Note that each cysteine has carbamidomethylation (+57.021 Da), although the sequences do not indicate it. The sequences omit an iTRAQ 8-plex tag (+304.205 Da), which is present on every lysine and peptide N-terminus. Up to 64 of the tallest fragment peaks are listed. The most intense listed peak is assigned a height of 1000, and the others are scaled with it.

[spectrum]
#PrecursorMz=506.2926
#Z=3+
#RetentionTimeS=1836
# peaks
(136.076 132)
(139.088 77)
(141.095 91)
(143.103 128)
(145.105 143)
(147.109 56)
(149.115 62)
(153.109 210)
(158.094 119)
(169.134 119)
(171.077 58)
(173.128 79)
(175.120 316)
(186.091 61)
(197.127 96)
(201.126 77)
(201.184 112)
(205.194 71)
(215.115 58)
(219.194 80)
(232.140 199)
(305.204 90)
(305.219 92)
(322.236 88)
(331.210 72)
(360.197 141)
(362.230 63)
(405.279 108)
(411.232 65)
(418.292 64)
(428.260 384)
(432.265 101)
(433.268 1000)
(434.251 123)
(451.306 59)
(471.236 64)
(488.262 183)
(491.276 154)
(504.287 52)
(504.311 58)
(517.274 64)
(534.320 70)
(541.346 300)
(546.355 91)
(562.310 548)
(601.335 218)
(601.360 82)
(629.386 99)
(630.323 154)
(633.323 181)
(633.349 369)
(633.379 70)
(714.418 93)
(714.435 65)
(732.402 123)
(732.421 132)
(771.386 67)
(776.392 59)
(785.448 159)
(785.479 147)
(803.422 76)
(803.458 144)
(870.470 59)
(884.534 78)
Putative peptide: QEAVALLQGQR
Chance of being right: 99%
Alternative assignments: none in contention
Mods: only the fixed ones
Calculated monoisotopic mass: 1515.8676 Da
Share of listed intensity explained: 44%
Backbone bonds with an ion: 9 of 10
Protein match: Adapter molecule crk (CRK, A0ABI8AMH7)
Measured neutral mass: 1515.856 Da
Interpreted peaks: {"158.09": "y1-NH3+", "175.12": "y1+", "360.20": "y3+", "405.28": "a1+", "433.27": "b1+", "434.25": "y8-NH3++", "471.24": "y4-NH3+", "488.26": "y4+", "534.32": "a2+", "562.31": "b2+", "601.34": "y5+", "633.35": "b3+", "714.42": "y6+", "732.42": "b4+", "785.45": "y7+", "803.46": "b5+", "884.53": "y8+"}

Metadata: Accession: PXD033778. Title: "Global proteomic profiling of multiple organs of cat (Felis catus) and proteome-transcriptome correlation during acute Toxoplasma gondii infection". The sample material stems from Felis catus. Experimental condition: time: 7 days post-infection. Proteins were proteolysed with trypsin. Run on TripleTOF 5600.